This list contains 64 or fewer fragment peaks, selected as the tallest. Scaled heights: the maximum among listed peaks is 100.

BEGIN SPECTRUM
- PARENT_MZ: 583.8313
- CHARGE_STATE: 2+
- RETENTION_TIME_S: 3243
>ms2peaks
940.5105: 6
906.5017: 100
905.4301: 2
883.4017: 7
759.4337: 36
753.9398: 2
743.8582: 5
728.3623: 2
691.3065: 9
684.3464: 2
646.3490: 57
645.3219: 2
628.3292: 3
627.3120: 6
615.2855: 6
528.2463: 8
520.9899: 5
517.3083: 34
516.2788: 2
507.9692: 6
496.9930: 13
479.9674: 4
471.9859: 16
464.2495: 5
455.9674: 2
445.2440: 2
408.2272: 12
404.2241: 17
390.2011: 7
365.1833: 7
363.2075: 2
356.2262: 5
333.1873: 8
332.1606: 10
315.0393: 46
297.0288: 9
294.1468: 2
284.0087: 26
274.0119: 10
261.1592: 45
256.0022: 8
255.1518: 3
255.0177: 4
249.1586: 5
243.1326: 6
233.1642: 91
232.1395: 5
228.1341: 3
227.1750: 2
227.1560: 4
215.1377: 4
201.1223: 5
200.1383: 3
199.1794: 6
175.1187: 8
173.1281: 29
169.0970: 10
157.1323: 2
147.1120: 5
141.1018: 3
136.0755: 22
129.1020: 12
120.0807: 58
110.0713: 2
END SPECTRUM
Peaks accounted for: 175.1187 y1 +R, 232.1395 y2 +G, 333.1873 y3 +T, 404.2241 y4 +A, 517.3083 y5 +L, 646.3490 y6 +E, 759.4337 y7 +L, 906.5017 y8 +F, 261.1592 b2 +FI, 408.2272 b3 +F, 445.2440 y8-NH3^2, 233.1642 a2, 215.1377 int. LE-CO, 243.1326 int. LE, 390.2011 int. FLE, 120.0807 F immonium
Peptide candidates:
1) FIFLELATGR (99%)
PTMs: none | Molecular formula: C56H87N13O14 | Calculated monoisotopic mass: 1165.6495 Da | Mass error: -1.3 ppm | Matched intensity: 58% | Bonds covered: 8 of 9 | Protein: CaM kinase-like vesicle-associated protein (CAMKV, Q8NCB2) | Position in protein: 96-105 | Organism: Homo sapiens | Neutral mass: 1165.648 Da | Stretches of unproven order: F1-I2

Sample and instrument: Species of origin: Homo sapiens. Acquired with HCD fragmentation.